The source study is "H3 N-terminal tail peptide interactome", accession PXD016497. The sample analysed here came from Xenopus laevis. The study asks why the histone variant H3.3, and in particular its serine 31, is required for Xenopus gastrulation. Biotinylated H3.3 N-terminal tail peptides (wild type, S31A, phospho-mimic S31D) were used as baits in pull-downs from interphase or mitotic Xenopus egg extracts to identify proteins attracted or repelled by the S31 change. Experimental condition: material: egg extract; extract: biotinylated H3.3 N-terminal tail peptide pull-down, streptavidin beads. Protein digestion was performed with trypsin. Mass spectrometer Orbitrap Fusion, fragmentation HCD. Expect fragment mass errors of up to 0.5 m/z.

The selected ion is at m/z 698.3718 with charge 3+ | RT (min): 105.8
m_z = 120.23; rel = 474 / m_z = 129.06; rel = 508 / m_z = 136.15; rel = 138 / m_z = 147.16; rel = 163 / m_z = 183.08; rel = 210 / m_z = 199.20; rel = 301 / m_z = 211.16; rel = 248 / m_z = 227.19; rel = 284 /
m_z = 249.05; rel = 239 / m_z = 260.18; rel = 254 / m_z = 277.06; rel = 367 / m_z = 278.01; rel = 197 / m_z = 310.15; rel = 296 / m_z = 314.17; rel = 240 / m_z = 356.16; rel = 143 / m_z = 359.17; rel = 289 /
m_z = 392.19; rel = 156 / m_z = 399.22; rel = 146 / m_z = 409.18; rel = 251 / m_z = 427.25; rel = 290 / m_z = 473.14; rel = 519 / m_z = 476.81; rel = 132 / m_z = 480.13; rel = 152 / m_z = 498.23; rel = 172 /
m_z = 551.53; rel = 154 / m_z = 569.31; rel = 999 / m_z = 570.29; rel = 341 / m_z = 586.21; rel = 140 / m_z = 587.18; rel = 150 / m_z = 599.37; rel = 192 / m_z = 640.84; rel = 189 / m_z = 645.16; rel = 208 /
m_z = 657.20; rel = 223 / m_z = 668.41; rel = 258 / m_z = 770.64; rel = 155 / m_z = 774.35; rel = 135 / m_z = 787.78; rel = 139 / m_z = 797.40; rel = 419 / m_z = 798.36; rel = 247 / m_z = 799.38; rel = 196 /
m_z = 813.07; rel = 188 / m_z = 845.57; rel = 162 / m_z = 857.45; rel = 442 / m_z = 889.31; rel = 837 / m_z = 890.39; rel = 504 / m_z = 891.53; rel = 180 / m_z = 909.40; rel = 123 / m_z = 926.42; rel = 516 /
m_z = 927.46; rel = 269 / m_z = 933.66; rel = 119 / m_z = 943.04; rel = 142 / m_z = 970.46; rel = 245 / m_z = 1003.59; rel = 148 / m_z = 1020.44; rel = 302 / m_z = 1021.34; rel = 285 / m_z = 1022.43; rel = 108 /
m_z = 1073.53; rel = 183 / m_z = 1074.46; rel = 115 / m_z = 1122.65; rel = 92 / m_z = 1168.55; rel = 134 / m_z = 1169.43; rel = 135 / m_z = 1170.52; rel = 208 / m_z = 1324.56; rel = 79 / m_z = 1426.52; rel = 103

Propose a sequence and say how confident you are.
1. KANIAFEDMFEEVPIVIK (almost certain, 99%)

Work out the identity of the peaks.
147.16,y1
260.18,y2
359.17,y3
569.31,y5
668.41,y6
797.40,y7
926.42,y8
1073.53,y9
314.17,b3
427.25,b4
498.23,b5
645.16,b6
774.35,b7
889.31,b8
1020.44,b9
129.06,y1-H2O
909.40,y8-NH3
183.08,b2-NH3
409.18,b4-H2O
480.13,b5-H2O
399.22,a4 or y7++
120.23,Imm-F
570.29,y5 isotope
927.46,y8 isotope
1074.46,y9 isotope

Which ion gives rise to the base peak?
That's y5 at m/z 569.31, in other words the last 5 residues (PIVIK), charge 1+.